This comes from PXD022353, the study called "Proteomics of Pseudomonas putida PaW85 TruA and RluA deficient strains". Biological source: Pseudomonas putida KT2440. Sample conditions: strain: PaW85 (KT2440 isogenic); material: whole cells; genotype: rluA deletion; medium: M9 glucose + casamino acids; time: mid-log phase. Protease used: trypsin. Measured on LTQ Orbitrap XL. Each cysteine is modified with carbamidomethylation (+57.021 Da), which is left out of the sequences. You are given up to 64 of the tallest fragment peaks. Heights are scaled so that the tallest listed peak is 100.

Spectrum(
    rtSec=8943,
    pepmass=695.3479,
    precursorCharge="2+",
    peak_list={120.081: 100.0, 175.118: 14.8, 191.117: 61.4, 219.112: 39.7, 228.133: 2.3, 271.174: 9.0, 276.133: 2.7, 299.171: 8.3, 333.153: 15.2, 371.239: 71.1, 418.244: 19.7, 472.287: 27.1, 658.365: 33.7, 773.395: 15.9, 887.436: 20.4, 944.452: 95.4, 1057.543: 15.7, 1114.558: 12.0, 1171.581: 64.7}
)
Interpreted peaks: y1 (175.118); y3 (371.239); y4 (472.287); y5 (658.365); y6 (773.395); y7 (887.436); y8 (944.452); y9 (1057.543); y10 (1114.558); y11 (1171.581); b2 (219.112); b3 (276.133); b4 (333.153); a2 (191.117); internal GGL (228.133); internal AGGL (299.171); immonium F (120.081)
Best match: FAGGLGNDWTPVR
How sure: very high, 99%
PTMs: none | Calculated mass: 1388.6837 Da | Cleavages seen: 10 of 12 | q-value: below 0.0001 | Protein match: Ribonucleoside-diphosphate reductase (nrdA, Q88NM8) | Location: 398-410 | Organism: Pseudomonas putida | Observed mass: 1388.681 Da | Order taken from the database: F1-A2, P11-V12